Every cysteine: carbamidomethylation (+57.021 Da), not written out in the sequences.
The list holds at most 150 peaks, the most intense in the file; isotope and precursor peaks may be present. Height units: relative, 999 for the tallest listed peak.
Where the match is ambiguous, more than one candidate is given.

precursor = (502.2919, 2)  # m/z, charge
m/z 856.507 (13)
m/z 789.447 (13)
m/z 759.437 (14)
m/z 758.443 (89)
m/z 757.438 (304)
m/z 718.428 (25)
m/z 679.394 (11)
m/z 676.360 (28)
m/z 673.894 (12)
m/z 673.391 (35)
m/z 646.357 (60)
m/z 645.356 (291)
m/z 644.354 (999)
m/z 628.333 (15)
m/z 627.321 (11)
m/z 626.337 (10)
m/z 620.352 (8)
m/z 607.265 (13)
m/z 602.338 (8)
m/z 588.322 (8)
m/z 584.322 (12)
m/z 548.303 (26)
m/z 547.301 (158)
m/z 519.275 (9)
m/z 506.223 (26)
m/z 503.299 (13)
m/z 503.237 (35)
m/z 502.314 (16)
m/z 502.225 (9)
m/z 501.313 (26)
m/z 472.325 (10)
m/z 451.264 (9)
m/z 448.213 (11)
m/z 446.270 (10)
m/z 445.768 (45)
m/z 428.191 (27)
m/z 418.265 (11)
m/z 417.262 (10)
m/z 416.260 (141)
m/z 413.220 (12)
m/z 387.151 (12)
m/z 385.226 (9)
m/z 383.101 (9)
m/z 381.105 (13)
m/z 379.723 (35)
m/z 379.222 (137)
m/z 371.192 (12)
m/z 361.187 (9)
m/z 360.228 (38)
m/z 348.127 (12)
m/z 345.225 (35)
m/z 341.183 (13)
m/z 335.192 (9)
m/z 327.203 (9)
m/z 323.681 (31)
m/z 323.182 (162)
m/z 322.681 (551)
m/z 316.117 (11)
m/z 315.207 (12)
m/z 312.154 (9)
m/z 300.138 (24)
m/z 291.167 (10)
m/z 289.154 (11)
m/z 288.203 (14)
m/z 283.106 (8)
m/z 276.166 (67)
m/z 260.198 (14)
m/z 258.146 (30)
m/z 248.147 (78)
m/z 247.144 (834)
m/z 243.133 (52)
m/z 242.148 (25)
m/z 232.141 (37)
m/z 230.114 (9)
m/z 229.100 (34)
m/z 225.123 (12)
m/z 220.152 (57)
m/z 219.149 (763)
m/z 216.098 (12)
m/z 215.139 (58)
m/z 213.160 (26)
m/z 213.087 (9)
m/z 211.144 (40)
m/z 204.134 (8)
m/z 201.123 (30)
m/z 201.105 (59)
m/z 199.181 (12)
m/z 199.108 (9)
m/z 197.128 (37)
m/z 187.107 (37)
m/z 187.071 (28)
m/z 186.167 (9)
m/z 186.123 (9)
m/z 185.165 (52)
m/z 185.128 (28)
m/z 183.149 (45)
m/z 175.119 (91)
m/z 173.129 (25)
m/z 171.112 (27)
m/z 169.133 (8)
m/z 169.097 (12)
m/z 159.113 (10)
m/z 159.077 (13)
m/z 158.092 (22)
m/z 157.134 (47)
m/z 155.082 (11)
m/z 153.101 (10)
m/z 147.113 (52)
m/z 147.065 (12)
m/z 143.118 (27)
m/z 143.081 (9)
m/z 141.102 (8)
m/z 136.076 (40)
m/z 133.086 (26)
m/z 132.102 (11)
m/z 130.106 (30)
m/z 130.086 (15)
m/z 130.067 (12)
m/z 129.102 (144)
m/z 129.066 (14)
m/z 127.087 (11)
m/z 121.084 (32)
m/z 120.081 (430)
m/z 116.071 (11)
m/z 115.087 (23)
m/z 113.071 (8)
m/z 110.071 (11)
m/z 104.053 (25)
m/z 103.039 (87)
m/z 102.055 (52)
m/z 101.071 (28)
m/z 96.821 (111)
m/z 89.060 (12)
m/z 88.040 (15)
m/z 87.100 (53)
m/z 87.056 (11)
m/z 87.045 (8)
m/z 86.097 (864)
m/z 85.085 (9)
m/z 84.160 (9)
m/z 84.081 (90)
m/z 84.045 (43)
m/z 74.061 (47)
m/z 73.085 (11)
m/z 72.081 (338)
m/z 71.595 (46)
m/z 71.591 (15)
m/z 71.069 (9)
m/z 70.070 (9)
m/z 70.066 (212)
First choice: FVLPMAIGR
ID confidence: 0.99
Modified residues: none
Formula: C47H78N12O10S
Monoisotopic mass: 1002.5685 Da
Error: +0.8 ppm
Explained intensity: 77%
Bonds covered: 8 of 8
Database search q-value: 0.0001
Order taken from the database: none
Peak assignments: immonium P (70.066) | immonium P M+1 (71.069) | immonium V (72.081) | immonium V M+1 (73.085) | immonium L/I (86.097) | immonium L/I M+1 (87.100) | immonium M (104.053) | immonium F (120.081) | immonium F M+1 (121.084) | int IG-CO (143.118) | int AI-CO (157.134) | y1-NH3 (158.092) | int IG (171.112) | y1 (175.119) | int LP-CO (183.149) | int AI (185.128) | int VL-CO (185.165) | int VL-CO M+1 (186.167) | int PM-CO (201.105) | int LP (211.144) | int VL (213.160) | a2 (219.149) | a2 M+1 (220.152) | int PM (229.100) | y2 (232.141) | int AIG (242.148) | b2 (247.144) | b2 M+1 (248.147) | int PMA (300.138) | y6²⁺ (322.681) | y6²⁺ M+1 (323.182) | y6²⁺ M+2 (323.681) | y3 (345.225) | b3 (360.228) | y7²⁺ (379.222) | y7²⁺ M+1 (379.723) | int LPMA (413.220) | y4 (416.260) | y4 M+1 (417.262) | y5 (547.301) | y5 M+1 (548.303) | b5 (588.322) | y6 (644.354) | y6 M+1 (645.356) | y6 M+2 (646.357) | y7 (757.438) | y7 M+1 (758.443) | y8 (856.507)

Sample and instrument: Sample conditions: organism: Synechococcus; treatment: uninfected. Proteins were proteolysed with trypsin. Fragmentation was carried out by HCD, with Q Exactive as the instrument.